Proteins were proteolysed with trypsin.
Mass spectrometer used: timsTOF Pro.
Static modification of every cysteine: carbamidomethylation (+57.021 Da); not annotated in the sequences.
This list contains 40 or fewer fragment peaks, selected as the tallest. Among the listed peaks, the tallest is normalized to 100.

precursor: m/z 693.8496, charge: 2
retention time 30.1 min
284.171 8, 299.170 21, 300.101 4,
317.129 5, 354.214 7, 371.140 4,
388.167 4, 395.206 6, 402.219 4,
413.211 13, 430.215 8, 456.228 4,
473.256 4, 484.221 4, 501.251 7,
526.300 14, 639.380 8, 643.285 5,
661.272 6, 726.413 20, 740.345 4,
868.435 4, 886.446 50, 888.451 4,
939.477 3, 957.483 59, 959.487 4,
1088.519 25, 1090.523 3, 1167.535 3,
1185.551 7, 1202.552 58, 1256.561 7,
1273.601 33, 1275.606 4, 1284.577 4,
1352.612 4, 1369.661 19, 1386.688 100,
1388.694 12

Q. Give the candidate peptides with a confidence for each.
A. LANMACSLIEHK [99%]

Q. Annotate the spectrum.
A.
284.171  y2
299.170  b3
317.129  int. ANM
388.167  int. ANMA
395.206  y3-H2O
402.219  a4
413.211  y3
430.215  b4
473.256  a5
484.221  b5-NH3
501.251  b5
526.300  y4
639.380  y5
661.272  b6
726.413  y6
868.435  y7-H2O
886.446  y7
939.477  y8-H2O
957.483  y8
1088.519  y9
1185.551  y10-NH3
1202.552  y10
1256.561  y11-NH3
1273.601  y11
1386.688  p

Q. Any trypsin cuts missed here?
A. No.

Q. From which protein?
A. Large ribosomal subunit protein bL17 (rplQ, A5FN14), residues 21 to 32.